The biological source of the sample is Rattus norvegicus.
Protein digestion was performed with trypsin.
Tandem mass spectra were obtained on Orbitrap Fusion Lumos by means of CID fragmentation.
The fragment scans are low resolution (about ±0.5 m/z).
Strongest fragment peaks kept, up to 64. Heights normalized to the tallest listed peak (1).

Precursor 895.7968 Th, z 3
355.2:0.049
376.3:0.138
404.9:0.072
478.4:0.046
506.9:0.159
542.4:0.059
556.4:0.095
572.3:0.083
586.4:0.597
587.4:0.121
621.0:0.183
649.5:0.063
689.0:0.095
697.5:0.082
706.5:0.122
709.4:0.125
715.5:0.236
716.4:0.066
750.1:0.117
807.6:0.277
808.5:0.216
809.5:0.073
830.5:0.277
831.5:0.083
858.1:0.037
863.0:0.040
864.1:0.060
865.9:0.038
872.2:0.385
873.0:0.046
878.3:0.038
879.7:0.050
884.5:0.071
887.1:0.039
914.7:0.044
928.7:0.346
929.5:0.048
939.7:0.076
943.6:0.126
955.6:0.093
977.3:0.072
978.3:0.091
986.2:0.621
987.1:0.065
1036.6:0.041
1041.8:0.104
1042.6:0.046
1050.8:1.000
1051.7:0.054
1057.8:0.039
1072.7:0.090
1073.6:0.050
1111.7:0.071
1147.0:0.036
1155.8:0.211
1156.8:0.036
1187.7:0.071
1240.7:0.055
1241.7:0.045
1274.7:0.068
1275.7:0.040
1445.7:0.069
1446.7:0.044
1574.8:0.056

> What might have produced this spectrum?
[TMT6plex]-ENVHVFGVEGNSDELDEPIK[TMT6plex]
Confidence: near certain, 99%
Alternatives: none found

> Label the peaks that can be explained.
355.2: b4(2+)
376.3: y1
404.9: b5(2+)
478.4: b6(2+)
506.9: b7(2+)
556.4: b8(2+)
572.3: b3
586.4: y3
587.4: y3 M+1
621.0: b9(2+)
649.5: b10(2+)
697.5: y4-H2O or b11-H2O(2+)
706.5: b11(2+)
709.4: b4
715.5: y4
716.4: y4 M+1
750.1: b12(2+)
807.6: b13(2+)
830.5: y5
831.5: y5 M+1
863.0: b14-H2O(2+)
865.9: y14(2+)
872.2: b14(2+)
928.7: b15(2+)
939.7: y15(2+)
943.6: y6
955.6: b6
986.2: b16(2+)
1041.8: b17-H2O(2+) or b17-NH3(2+)
1050.8: b17(2+)
1057.8: y17(2+)
1072.7: y7
1073.6: y7 M+1
1111.7: b8
1155.8: b19(2+)
1187.7: y8
1240.7: b9
1241.7: b9 M+1
1274.7: y9
1275.7: y9 M+1
1445.7: y11
1446.7: y11 M+1
1574.8: y12

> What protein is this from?
Threonine synthase-like 2 (Thnsl2, Q5M7T9), residues 184 to 203.

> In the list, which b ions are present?
b3, b4, b5, b6, b7, b8, b9, b10, b11, b12, b13, b14, b15, b16, b17 and b19.